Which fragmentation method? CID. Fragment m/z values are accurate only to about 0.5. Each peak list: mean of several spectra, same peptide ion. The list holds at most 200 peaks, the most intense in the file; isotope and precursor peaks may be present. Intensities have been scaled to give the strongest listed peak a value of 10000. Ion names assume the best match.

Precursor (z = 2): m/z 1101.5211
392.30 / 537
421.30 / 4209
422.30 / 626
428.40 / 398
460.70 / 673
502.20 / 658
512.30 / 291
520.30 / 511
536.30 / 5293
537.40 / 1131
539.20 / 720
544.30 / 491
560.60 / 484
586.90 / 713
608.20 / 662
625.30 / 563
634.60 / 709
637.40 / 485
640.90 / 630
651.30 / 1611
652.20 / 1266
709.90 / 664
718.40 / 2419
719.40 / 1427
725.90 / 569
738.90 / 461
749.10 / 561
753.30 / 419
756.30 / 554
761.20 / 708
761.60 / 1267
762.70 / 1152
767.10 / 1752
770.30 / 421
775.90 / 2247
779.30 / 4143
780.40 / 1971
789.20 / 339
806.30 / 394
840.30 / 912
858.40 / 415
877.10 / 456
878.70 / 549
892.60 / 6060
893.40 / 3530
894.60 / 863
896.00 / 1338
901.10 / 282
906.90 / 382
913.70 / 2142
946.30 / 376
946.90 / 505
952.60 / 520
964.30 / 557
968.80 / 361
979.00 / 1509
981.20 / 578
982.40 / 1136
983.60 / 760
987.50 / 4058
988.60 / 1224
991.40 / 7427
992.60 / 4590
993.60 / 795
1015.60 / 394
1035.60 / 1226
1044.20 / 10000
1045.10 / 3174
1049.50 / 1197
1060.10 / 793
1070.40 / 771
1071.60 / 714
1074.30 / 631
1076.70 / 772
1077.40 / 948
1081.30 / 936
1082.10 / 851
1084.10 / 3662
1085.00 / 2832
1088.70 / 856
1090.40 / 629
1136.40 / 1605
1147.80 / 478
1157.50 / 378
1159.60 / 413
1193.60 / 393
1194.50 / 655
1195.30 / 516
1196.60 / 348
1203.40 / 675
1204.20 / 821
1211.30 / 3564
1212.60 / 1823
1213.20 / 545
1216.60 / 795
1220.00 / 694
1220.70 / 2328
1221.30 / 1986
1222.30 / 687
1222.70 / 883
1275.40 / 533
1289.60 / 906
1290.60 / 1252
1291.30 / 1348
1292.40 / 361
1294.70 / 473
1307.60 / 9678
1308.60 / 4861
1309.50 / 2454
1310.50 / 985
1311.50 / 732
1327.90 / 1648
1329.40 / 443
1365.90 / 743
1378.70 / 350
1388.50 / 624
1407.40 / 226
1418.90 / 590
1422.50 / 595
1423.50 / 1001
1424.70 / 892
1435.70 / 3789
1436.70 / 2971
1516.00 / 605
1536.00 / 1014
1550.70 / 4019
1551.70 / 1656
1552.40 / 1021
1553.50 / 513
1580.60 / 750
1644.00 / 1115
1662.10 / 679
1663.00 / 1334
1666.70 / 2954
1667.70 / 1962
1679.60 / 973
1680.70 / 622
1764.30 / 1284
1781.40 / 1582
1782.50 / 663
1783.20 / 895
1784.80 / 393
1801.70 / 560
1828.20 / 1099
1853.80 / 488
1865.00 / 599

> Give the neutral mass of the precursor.
2201.028 Da, from (m/z − 1.00728) × 2.

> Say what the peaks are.
421.30 -> y3, 536.30 -> y4, 651.30 -> y5, 779.30 -> y6, 892.60 -> y7, 991.40 -> y8, 1220.70 -> y10, 1307.60 -> y11, 1435.70 -> y12, 718.40 -> y12^2, 1550.70 -> y13, 775.90 -> y13^2, 840.30 -> y14^2, 987.50 -> y16^2, 1044.20 -> y17^2, 982.40 -> b8, 1666.70 -> b14, 1289.60 -> y11-18, 1290.60 -> y11-17, 1194.50 -> b10-17, 422.30 -> y3 M+1, 537.40 -> y4 M+1, 780.40 -> y6 M+1, 893.40 -> y7 M+1, 983.60 -> b8 M+1, 992.60 -> y8 M+1, 1195.30 -> b10-17 M+1, 1308.60 -> y11 M+1, 1436.70 -> y12 M+1, 1667.70 -> b14 M+1

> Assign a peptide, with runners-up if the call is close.
DLFFEDKSNDVIQDDVFR - secure, 99%